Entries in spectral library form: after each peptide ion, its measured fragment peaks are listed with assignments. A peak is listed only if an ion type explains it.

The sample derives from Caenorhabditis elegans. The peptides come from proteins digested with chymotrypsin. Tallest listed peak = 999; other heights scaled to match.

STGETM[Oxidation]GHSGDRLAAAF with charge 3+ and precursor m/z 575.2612
[143.082, 440] [internal-AA]
[159.077, 93] [internal-TG]
[161.092, 578] [a2]
[166.087, 435] [y1]
[171.077, 145] [b2-H2O]
[187.072, 140] [internal-GE]
[189.087, 357] [b2]
[228.098, 118] [b3-H2O]
[237.124, 173] [y2]
[270.109, 90] [internal-TGE-H2O]
[288.120, 117] [internal-TGE]
[648.385, 169] [y6]
[820.432, 417] [y8]
[907.464, 999] [y9]
[1026.513, 94] [y10-H2O]
[1044.523, 455] [y10]
[1101.546, 603] [y11]
[1184.580, 115] [y12-CH4SO]
[1248.580, 112] [y12]
[1285.630, 206] [y13-CH4SO]
[1349.631, 209] [y13]
[1471.694, 516] [y15-CH4SO]
[1517.683, 112] [y15-H2O]
[1535.695, 348] [y15]
P(correct): 0.99

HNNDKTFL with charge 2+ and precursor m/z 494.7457
[110.071, 999] [imm(H)]
[120.081, 687] [imm(F)]
[132.102, 84] [y1]
[235.083, 106] [b2-NH3]
[252.109, 454] [b2]
[279.171, 278] [y2]
[344.121, 133] [internal-NND]
[348.142, 131] [b3-H2O]
[481.179, 458] [b4]
[609.274, 249] [b5]
[682.327, 124] [a6]
[692.313, 261] [b6-H2O]
[710.323, 270] [b6]
[829.396, 247] [a7]
[857.390, 81] [b7]
P(correct): 0.99

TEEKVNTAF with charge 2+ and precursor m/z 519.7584
[102.055, 100] [imm(E)]
[120.081, 639] [imm(F)]
[166.086, 999] [y1]
[203.103, 910] [a2]
[231.098, 556] [b2]
[237.124, 170] [y2]
[569.296, 144] [b5-H2O]
[587.305, 122] [b5]
[701.347, 143] [b6]
[784.385, 265] [b7-H2O]
[802.394, 130] [b7]
P(correct): 0.99